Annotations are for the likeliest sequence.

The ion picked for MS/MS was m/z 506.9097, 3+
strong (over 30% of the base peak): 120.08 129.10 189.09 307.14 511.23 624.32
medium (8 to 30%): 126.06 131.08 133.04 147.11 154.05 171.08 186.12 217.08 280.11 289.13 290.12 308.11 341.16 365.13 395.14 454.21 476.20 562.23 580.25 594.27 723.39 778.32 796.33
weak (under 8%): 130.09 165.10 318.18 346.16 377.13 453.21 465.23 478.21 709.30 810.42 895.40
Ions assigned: 147.11 y(1) +K; 307.14 y(2) +C[Carbamidomethyl]; 454.21 y(3) +F; 511.23 y(4) +G; 624.32 y(5) +L; 723.39 y(6) +V; 810.42 y(7) +S; 217.08 b(2) +SE; 562.23 b(5) +GKC[Carbamidomethyl]; 709.30 b(6) +F; 796.33 b(7) +S; 895.40 b(8) +V; 129.10 y(1)-18; 130.09 y(1)-17; 289.13 y(2)-18; 290.12 y(2)-17; 778.32 b(7)-18; 189.09 a(2); 186.12 int(GK); 280.11 int(C[Carbamidomethyl]F-28); 308.11 int(C[Carbamidomethyl]F); 318.18 int(LGF); 346.16 int(GKC[Carbamidomethyl]); 365.13 int(GFC[Carbamidomethyl]); 377.13 int(C[Carbamidomethyl]FS-18); 395.14 int(C[Carbamidomethyl]FS); 478.21 int(LGFC[Carbamidomethyl]); 120.08 Imm-F; 133.04 Imm-C(cam)
Best match: SEGKC[Carbamidomethyl]FSVLGFC[Carbamidomethyl]K
Chance of being right: 0.99
Competing matches: none
Calculated monoisotopic mass: 1517.7007 Da
Intensity explained: 87%
Taxon: Homo sapiens
Order not shown by the fragments: S1-E2, G3-C5

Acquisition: The sample was taken from Homo sapiens. Experimental condition: clinical group: histologically normal; time: adult; material: gallbladder; extract: basic reversed-phase peptide fractionation; method: basic reversed-phase fractionation, LTQ Orbitrap Elite; fraction: 19. The protease here was trypsin. Fragmentation was carried out by HCD.